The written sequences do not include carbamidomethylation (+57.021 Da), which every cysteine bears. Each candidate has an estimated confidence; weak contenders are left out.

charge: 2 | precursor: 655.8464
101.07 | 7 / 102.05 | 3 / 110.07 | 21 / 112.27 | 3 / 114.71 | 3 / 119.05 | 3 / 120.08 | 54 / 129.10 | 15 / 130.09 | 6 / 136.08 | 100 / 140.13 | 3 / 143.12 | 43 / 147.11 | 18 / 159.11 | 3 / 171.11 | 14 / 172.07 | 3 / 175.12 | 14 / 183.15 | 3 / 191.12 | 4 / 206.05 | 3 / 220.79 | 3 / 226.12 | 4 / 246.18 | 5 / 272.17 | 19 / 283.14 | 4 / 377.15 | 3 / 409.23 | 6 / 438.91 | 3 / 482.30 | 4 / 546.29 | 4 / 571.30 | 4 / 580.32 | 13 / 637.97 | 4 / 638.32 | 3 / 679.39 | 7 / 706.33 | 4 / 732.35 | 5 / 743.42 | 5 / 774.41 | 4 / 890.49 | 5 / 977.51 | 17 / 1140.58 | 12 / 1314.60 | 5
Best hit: GIYSFNFHVVK
Conf.: high
Molecular formula: C64H91N15O15 | Theoretical neutral mass: 1309.6819 Da | Precursor error: -2.8 ppm | Backbone bonds with an ion: 7 of 10 | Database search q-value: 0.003
Fragment matches: imm(H) 110.07 | imm(F) 120.08 | y1-H2O 129.10 | y1-NH3 130.09 | imm(Y) 136.08 | a2 143.12 | y1 147.11 | b2 171.11 | y2 246.18 | y4 482.30 | y6 743.42 | y7 890.49 | y8 977.51 | y9 1140.58

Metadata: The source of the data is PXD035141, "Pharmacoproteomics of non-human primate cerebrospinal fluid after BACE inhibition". The analysed material came from Macaca mulatta. Conditions of this sample: material: cerebrospinal fluid. The peptides come from proteins digested with trypsin. Instrument: Q Exactive; fragmentation: HCD.